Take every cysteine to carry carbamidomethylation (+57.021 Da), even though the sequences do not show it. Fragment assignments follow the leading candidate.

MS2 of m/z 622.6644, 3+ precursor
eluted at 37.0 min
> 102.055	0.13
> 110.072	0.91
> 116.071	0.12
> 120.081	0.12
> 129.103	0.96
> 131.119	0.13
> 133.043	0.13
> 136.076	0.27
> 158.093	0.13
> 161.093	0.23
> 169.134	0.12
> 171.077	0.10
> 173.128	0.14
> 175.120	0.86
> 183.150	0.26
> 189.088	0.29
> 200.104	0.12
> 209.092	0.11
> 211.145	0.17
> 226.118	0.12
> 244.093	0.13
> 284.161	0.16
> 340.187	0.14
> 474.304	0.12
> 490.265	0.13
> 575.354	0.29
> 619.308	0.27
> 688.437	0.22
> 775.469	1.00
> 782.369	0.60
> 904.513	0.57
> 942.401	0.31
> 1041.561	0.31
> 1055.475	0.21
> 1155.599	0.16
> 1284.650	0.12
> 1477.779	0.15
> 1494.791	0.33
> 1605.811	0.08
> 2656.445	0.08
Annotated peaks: 102.055: Imm-E; 110.072: Imm-H; 158.093: y1-17; 175.120: y1; 183.150: internal PI-28; 211.145: internal PI; 226.118: b2-17; 244.093: internal NE; 340.187: internal EPI; 474.304: y4; 575.354: y5; 688.437: y6; 775.469: y7; 904.513: y8; 1041.561: y9; 1155.599: y10; 1284.650: y11; 1477.779: y13-17; 1494.791: y13; 1605.811: y14-18
Candidates, best first:
- KNEPIENHESITSVLR (99%)
Molecular formula: C79H132N24O28 | Monoisotopic mass: 1864.9643 Da | Mass error: +3.8 ppm | Explained intensity: 57% | Backbone bonds with an ion: 10 of 15 | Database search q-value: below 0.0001 | Stretches of unproven order: K1-E3, P4-I5, S13-L15
Further peaks fit a co-eluting peptide: TSLCYEVTDR (2+), giving 189.088: b2; 490.265: y4; 619.308: y5; 782.369: y6; 942.401: y7

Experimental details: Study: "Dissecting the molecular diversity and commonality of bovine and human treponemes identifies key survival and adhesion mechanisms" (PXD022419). Recorded for this sample: material: cell pellet. The protein sample was treated with trypsin for digestion. Run on Q Exactive.